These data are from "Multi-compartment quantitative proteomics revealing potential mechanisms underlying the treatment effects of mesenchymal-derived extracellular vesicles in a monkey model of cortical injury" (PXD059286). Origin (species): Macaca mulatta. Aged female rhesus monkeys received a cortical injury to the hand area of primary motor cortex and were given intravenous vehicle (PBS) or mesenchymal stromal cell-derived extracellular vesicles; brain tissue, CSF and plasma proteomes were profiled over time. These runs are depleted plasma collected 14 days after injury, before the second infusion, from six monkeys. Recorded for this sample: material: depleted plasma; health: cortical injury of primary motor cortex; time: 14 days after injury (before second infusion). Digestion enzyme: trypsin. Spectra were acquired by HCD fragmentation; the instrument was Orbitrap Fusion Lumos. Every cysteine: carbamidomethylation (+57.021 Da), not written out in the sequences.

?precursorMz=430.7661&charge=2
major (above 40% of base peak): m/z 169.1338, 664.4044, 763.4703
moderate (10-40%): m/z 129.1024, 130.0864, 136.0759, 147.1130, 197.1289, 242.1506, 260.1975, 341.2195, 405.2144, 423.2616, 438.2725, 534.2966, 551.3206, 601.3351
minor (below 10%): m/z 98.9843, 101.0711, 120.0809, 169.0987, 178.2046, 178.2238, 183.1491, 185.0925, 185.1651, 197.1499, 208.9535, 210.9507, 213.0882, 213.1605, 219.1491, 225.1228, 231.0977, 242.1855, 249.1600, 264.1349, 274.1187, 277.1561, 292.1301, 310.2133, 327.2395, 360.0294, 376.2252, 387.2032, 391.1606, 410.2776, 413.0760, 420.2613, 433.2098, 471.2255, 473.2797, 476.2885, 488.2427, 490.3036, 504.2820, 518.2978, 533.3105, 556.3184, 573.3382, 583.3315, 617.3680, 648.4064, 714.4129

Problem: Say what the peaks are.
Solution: 147.11: y1 +K | 260.20: y2 +L | 423.26: y3 +Y | 551.32: y4 +Q | 664.40: y5 +I | 763.47: y6 +V | 197.13: b2 +PV | 310.21: b3 +I | 438.27: b4 +Q | 601.34: b5 +Y | 129.10: y1-H2O | 130.09: y1-NH3 | 242.19: y2-H2O | 533.31: y4-H2O | 534.30: y4-NH3 | 420.26: b4-H2O | 169.13: a2 | 410.28: a4 | 573.34: a5 | 185.17: int. VI-CO | 213.16: int. VI | 242.15: int. IQ | 249.16: int. YL-CO | 264.13: int. QY-CO | 277.16: int. YL | 292.13: int. QY | 341.22: int. VIQ | 405.21: int. IQY | 504.28: int. VIQY | 518.30: int. IQYL | 101.07: imm Q | 136.08: imm Y

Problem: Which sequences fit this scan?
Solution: {"PVIQYLK": 0.99}

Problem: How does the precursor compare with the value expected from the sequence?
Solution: Expected m/z 430.7656; deviation +1.1 ppm.